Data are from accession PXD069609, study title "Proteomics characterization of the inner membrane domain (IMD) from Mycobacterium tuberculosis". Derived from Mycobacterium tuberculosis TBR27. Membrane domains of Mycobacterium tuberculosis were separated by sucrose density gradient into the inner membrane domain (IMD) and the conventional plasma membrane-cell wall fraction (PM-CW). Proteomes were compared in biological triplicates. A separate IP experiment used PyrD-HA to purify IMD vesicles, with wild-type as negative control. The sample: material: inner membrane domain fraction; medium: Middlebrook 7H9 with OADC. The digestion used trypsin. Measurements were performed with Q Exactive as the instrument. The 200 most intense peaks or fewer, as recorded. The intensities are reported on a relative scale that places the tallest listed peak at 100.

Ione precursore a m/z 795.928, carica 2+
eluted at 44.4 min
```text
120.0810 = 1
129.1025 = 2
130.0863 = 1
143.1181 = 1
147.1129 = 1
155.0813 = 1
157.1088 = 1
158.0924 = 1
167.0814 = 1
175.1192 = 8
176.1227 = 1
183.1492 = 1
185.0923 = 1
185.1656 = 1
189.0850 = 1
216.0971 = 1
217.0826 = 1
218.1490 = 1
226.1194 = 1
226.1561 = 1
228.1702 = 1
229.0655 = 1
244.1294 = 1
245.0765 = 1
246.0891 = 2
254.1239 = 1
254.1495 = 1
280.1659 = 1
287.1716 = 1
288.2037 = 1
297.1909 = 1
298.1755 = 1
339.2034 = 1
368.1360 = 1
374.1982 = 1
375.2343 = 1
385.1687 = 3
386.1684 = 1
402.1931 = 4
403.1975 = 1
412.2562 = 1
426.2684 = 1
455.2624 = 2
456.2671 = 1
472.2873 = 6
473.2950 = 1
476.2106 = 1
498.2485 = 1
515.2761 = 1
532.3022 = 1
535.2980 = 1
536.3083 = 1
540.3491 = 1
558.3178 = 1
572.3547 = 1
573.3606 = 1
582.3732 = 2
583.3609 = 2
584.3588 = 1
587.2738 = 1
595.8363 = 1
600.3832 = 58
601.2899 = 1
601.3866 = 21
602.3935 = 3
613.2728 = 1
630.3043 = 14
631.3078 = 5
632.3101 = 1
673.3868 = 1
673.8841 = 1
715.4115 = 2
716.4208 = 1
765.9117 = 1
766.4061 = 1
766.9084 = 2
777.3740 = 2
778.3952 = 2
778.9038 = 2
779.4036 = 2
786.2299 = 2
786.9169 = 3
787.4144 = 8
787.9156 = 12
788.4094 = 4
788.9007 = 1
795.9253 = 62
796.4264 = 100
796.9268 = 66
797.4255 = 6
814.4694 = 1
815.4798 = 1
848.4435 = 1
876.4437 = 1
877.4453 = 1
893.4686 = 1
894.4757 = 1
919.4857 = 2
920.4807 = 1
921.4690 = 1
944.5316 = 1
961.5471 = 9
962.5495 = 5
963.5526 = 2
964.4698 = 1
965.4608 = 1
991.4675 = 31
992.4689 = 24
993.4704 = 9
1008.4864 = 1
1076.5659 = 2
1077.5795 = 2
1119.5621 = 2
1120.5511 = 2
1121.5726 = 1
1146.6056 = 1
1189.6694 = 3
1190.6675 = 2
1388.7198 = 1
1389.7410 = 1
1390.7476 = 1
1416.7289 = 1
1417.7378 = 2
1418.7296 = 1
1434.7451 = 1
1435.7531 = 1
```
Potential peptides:
1. MNRLDFVDKPSLR, probability 99%
Modifications: none
Monoisotopic mass: 1589.8348 Da
Share of listed intensity explained: 93%
Bond coverage: 11 of 12
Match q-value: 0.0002
Protein: Large ribosomal subunit protein bL19 (rplS, P9WHC9)
Order not fixed by the main ion series: M1-N2
Peak labels: 120.0810 Imm-F, 157.1088 y1-H2O, 158.0924 y1-NH3, 167.0814 internal PS-H2O, 175.1192 y1, 176.1227 y1+i, 185.0923 internal PS, 226.1561 internal KP, 229.0655 b2-NH3, 244.1294 internal DK, 246.0891 b2, 280.1659 internal PSL-H2O, 288.2037 y2, 298.1755 internal PSL, 374.1982 a3, 375.2343 y3, 385.1687 b3-NH3, 386.1684 b3-NH3+i, 402.1931 b3, 403.1975 b3+i, 426.2684 internal KPSL, 455.2624 y4-NH3, 456.2671 y4-NH3+i, 472.2873 y4, 473.2950 y4+i, 498.2485 b4-NH3, 515.2761 b4, 582.3732 y5-H2O, 583.3609 y5-NH3, 584.3588 y5-NH3+i, 600.3832 y5, 601.3866 y5+i, 602.3935 y5+2i, 613.2728 b5-NH3, 630.3043 b5, 631.3078 b5+i, 632.3101 b5+2i, 673.3868 y11^2, 673.8841 y11^2+i, 715.4115 y6, 716.4208 y6+i, 777.3740 b6, 786.9169 precursor-H2O^2, 787.4144 precursor-NH3^2, 787.9156 precursor-NH3^2+i, 788.4094 precursor-NH3^2+2i, 788.9007 precursor-NH3^2+3i, 795.9253 precursor^2, 796.4264 precursor^2+i, 796.9268 precursor^2+2i, 797.4255 precursor^2+3i, 814.4694 y7, 815.4798 y7+i, 848.4435 a7, 876.4437 b7, 877.4453 b7+i, 944.5316 y8-NH3, 961.5471 y8, 962.5495 y8+i, 963.5526 y8+2i, 991.4675 b8, 992.4689 b8+i, 993.4704 b8+2i, 1076.5659 y9, 1077.5795 y9+i, 1119.5621 b9, 1189.6694 y10, 1190.6675 y10+i, 1388.7198 a12, 1389.7410 a12+i, 1390.7476 a12+2i, 1416.7289 b12, 1417.7378 b12+i, 1418.7296 b12+2i